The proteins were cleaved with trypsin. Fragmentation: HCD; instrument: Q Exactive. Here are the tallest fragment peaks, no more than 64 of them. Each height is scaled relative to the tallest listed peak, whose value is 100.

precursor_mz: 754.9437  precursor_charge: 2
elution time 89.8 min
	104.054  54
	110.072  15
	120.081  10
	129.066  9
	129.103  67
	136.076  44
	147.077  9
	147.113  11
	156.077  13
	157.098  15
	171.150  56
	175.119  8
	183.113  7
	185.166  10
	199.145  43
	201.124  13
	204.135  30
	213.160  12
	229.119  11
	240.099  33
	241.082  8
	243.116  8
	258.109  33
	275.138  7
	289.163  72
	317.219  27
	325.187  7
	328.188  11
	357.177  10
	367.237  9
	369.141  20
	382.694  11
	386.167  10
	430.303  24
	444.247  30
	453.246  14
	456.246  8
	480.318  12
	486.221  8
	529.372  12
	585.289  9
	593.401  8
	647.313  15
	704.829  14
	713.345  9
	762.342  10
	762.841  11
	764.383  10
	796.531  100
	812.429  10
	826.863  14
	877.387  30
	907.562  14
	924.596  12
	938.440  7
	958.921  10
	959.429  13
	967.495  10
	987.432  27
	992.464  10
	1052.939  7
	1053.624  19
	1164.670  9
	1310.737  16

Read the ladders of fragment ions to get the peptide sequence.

Precursor m/z = 754.9437, charge = 2+, neutral mass = 1507.873 Da.

y ladder, starting at 19.018 for water plus a proton, read from the C-terminus:
y1 147.113: +128.095 = K
y2 204.135: +57.022 = G
y3 317.219: +113.084 = L/I
y4 430.303: +113.084 = L/I
y5 529.372: +99.069 = V
y? 796.531: +267.159 = a gap, left open
y? 924.596: +128.065 = Q
y? 1053.624: +129.028 = E
y? 1310.737: +257.113 = possibly A + W, or E + Q (order not shown)
What remains between the final y ion and the whole peptide (MH+)? 198.14 = possibly V + V

Reading from the N-terminal end, the b series starts at a proton (1.007):
b2 199.145: +198.138 = possibly V + V
b3 328.188: +129.043 = E
b4 456.246: +128.058 = Q
b5 585.289: +129.043 = E
b6 713.345: +128.056 = Q

So far the sequence reads {198.138}EQEQ{267.159}VLLGK, with masses in place of the unread parts. Each L may be isoleucine.

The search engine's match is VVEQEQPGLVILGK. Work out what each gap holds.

198.138: VV, 198.137 by calculation
267.159: PGL, 267.158 by calculation
Its calculated mass is 1507.861 Da, and the precursor gives 1507.873.

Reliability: very strong
Fragment assignments: {"147.11": "y1", "204.14": "y2", "317.22": "y3", "430.30": "y4", "529.37": "y5", "796.53": "y8", "924.60": "y9", "1053.62": "y10", "1310.74": "y12", "199.15": "b2", "328.19": "b3", "456.25": "b4", "585.29": "b5", "713.35": "b6", "129.10": "y1-H2O", "907.56": "y9-NH3", "1164.67": "y11-NH3", "171.15": "a2", "357.18": "int VEQ", "367.24": "int PGLV", "386.17": "int QEQ", "480.32": "int PGLVI", "486.22": "int VEQE", "593.40": "int PGLVIL"}